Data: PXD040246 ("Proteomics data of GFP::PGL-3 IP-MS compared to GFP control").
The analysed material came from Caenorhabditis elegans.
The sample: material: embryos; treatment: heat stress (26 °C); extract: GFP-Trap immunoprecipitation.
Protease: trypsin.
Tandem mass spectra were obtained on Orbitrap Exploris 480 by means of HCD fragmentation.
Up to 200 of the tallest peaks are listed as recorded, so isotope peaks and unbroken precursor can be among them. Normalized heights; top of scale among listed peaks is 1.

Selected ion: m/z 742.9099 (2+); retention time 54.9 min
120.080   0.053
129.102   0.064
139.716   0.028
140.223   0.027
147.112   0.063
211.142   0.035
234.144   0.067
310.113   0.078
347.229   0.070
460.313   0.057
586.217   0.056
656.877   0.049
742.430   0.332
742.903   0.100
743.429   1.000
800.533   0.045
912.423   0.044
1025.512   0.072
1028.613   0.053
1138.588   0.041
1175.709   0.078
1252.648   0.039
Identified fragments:
mz,ion
310.11,b3
1175.71,y10
1025.51,b9
347.23,y3
234.14,y2
129.10,y1-H2O
147.11,y1
460.31,y4
586.22,b5
120.08,imm F
656.88,y11++
800.53,y7
912.42,b8
1138.59,b10
Proposed sequence: GDHFEVVQLLLSK
Probability correct: 99%
PTMs: none; Molecular formula: C68H109N17O20; Theoretical neutral mass: 1483.8035 Da; Error: +1.2 ppm; Matched intensity: 34%; Bonds covered: 9 of 12; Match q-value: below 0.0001; From protein: Ankyrin repeat and KH domain-containing protein mask-1 (mask-1, Q21920); Location: 611-623; Taxon: Caenorhabditis elegans